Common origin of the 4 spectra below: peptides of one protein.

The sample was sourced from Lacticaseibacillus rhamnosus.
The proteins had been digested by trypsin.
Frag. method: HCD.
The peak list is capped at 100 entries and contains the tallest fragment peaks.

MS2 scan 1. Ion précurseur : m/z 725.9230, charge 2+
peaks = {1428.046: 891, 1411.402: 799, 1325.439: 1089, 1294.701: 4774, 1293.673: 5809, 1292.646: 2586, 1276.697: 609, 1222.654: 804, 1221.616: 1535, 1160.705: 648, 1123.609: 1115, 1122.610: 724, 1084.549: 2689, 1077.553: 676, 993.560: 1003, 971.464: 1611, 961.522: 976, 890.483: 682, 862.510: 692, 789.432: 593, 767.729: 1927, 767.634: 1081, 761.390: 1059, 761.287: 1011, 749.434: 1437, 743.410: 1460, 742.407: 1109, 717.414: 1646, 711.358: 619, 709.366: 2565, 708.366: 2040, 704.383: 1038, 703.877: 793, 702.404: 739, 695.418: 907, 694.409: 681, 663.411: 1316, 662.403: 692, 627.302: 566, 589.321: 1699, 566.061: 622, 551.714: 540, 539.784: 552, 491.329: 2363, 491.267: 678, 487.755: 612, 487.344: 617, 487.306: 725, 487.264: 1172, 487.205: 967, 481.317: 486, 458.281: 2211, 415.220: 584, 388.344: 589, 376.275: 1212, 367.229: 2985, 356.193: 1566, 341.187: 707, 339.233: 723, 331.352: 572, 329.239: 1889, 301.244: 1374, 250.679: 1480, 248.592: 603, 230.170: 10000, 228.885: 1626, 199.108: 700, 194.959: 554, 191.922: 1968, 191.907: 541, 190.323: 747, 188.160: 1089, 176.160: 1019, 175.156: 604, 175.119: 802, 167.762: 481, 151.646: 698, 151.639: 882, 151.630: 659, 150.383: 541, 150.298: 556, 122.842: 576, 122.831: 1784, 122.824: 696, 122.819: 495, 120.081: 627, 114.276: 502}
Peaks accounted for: 376.275 (y1 +K(tmt)); 662.403 (y4 +TAN); 749.434 (y5 +S); 993.560 (y7 +ML); 1122.610 (y8 +E); 329.239 (b1 +(tmt)-V); 458.281 (b2 +E); 589.321 (b3 +M); 702.404 (b4 +L); 789.432 (b5 +S); 890.483 (b6 +T); 961.522 (b7 +A); 301.244 (a1); 717.414 (precursor-NH3²⁺); 230.170 (tag ion)
Suggested sequence: (tmt)-VEMLSTANK(tmt)
Reliability: very high

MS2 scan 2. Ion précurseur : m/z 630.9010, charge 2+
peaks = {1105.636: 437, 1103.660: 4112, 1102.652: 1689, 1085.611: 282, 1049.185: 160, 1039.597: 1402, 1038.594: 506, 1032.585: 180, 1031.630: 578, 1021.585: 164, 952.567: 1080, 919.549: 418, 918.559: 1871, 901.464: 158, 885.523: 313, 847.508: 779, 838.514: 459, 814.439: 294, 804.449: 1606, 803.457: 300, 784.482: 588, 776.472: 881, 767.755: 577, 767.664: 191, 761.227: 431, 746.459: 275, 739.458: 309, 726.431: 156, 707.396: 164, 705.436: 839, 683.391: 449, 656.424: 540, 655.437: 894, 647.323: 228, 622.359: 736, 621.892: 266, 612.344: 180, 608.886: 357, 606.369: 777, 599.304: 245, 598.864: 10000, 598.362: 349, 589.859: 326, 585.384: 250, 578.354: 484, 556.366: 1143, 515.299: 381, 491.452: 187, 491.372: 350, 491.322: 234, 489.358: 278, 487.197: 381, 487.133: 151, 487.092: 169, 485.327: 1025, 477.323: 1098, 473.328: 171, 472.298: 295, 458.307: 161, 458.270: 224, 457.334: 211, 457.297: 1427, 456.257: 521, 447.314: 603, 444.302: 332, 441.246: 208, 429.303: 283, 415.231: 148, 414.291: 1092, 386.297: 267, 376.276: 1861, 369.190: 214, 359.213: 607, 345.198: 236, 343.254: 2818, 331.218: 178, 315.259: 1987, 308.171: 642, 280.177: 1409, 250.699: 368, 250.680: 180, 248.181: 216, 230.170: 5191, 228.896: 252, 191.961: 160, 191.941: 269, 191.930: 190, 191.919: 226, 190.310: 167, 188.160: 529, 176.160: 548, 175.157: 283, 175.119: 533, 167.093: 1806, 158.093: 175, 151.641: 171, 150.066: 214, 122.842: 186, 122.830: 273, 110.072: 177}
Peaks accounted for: 376.276 (y1 +K(tmt)); 477.323 (y2 +T); 606.369 (y3 +E); 705.436 (y4 +V); 776.472 (y5 +A); 847.508 (y6 +A); 343.254 (b1 +(tmt)-I); 414.291 (b2 +A); 485.327 (b3 +A); 556.366 (b4 +A); 655.437 (b5 +V); 784.482 (b6 +E); 885.523 (b7 +T); 315.259 (a1); 386.297 (a2); 457.334 (a3); 621.892 (precursor-H2O²⁺); 230.170 (tag ion)
Suggested sequence: (tmt)-IAAAVETK(tmt)
Reliability: very high
Likely interfering peptide: (tmt)-LNPEMAK(tmt) (2+), giving 447.314 (y2); 457.297 (b2); 578.354 (y3); 683.391 (b4); 707.396 (y4); 804.449 (y5); 814.439 (b5)

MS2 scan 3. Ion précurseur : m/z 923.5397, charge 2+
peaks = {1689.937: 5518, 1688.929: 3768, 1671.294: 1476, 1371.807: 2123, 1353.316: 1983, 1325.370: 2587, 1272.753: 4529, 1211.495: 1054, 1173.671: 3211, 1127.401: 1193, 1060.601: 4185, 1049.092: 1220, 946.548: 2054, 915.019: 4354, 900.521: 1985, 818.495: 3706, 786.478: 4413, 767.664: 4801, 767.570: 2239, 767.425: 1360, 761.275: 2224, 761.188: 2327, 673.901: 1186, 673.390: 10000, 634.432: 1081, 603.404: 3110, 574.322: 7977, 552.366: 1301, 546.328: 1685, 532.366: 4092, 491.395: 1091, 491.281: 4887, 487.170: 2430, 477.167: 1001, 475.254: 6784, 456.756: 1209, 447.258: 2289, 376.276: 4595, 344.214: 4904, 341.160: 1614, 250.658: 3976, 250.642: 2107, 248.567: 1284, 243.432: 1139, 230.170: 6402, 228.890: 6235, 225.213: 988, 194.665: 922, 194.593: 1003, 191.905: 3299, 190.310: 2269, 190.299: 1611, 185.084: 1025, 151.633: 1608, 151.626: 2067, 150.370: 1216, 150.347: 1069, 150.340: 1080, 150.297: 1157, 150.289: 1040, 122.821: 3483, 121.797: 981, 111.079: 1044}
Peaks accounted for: 376.276 (y1 +K(tmt)); 532.366 (y3 +GV); 603.404 (y4 +A); 818.495 (y7 +GSA); 946.548 (y8 +Q); 1060.601 (y9 +N); 1173.671 (y10 +I); 1272.753 (y11 +V); 1371.807 (y12 +V); 344.214 (b1 +(tmt)-N); 475.254 (b2 +M); 574.322 (b3 +V); 673.390 (b4 +V); 786.478 (b5 +I); 900.521 (b6 +N); 447.258 (a2); 546.328 (a3); 915.019 (precursor-NH3²⁺); 230.170 (tag ion)
Suggested sequence: (tmt)-NMVVINQGSAAGVK(tmt)
Reliability: very high

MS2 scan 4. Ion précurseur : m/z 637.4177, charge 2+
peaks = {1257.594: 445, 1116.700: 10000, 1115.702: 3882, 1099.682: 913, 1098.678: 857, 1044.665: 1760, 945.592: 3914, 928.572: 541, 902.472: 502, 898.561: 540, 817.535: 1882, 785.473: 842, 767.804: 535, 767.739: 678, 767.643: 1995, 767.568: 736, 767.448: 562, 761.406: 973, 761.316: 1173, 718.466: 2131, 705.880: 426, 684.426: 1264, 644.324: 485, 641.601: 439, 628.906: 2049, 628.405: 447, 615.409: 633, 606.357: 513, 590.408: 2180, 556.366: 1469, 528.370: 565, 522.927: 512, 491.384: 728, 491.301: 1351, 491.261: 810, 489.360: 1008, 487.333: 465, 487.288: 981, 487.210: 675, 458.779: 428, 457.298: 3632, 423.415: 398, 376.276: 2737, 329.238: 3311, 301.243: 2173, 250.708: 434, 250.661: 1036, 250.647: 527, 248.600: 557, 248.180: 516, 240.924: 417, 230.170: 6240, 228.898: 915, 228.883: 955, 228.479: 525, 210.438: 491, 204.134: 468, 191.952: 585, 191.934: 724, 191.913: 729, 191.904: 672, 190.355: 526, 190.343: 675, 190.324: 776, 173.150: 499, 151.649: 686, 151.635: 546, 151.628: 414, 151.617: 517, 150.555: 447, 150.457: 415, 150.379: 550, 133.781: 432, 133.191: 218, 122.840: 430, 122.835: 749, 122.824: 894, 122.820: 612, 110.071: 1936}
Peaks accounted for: 376.276 (y1 +K(tmt)); 489.360 (y2 +L); 590.408 (y3 +T); 718.466 (y4 +Q); 817.535 (y5 +V); 945.592 (y6 +Q); 329.238 (b1 +(tmt)-V); 457.298 (b2 +Q); 556.366 (b3 +V); 684.426 (b4 +Q); 785.473 (b5 +T); 898.561 (b6 +L); 928.572 (y6-NH3); 301.243 (a1); 528.370 (a3); 628.405 (precursor-H2O²⁺); 628.906 (precursor-NH3²⁺); 230.170 (tag ion)
Suggested sequence: (tmt)-VQVQTLK(tmt)
Reliability: very high

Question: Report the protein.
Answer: Cell shape-determining protein MreC (mreC, A0A171J9G9).

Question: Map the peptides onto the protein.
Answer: VQVQTLK (94-100), NMVVINQGSAAGVK (136-149), VEMLSTANK (174-182), IAAAVETK (187-194).

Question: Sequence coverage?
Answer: Sequence coverage: 38/286 residues, 13%.